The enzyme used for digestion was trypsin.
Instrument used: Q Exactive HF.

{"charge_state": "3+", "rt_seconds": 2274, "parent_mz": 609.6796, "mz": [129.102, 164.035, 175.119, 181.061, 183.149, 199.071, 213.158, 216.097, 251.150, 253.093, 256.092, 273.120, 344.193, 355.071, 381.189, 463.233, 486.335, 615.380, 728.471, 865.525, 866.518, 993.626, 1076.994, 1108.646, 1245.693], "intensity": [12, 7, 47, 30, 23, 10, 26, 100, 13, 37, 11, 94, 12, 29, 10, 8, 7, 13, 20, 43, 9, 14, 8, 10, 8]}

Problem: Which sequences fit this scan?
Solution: SQGVPIHDKHIEVIVR
Est. probability: 99%

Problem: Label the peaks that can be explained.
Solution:
mz,ion
175.119,y1
486.335,y4
615.380,y5
728.471,y6
865.525,y7
993.626,y8
1108.646,y9
1245.693,y10
216.097,b2
273.120,b3
199.071,b2-NH3
256.092,b3-NH3
213.158,internal VI
251.150,internal IH
253.093,internal HD
381.189,internal HDK
463.233,internal PIHD

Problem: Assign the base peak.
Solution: Ion b2 is the peak at m/z 216.097: the first 2 residues (SQ), charge 1+.

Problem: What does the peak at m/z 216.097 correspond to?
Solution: m/z 216.097 is assigned as b2, that is, the first 2 residues (SQ), charge 1+.

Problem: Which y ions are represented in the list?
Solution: y1, y4, y5, y6, y7, y8, y9 and y10.